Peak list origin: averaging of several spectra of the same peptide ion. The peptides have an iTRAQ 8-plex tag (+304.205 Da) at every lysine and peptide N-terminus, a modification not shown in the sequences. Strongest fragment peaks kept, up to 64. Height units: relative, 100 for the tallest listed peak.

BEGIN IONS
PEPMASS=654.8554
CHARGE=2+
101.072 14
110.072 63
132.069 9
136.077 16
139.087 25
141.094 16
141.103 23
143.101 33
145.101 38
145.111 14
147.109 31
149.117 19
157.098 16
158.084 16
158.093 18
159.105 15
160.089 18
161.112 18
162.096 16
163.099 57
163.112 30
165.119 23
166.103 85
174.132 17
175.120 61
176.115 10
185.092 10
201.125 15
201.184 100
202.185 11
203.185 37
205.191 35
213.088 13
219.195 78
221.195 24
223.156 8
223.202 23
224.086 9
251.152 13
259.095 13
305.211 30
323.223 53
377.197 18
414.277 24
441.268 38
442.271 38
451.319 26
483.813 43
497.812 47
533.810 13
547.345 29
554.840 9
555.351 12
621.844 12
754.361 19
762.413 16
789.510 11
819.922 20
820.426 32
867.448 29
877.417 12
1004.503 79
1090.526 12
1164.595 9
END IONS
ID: HIFTEMAR, probability 99%
Modified residues: only the fixed ones
Calculated monoisotopic mass: 1307.6963 Da
Explained intensity: 18%
Peak assignments: imm. H (110.072); y1+ (175.120); b1+ (442.271); whole tag (305.211); y7+ (867.448); a1+ (414.277); y6+ (754.361); y3+ (377.197); y1-NH3+ (158.093); b2+ (555.351)

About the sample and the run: The material is from Escherichia coli. MS/MS fragmentation: HCD.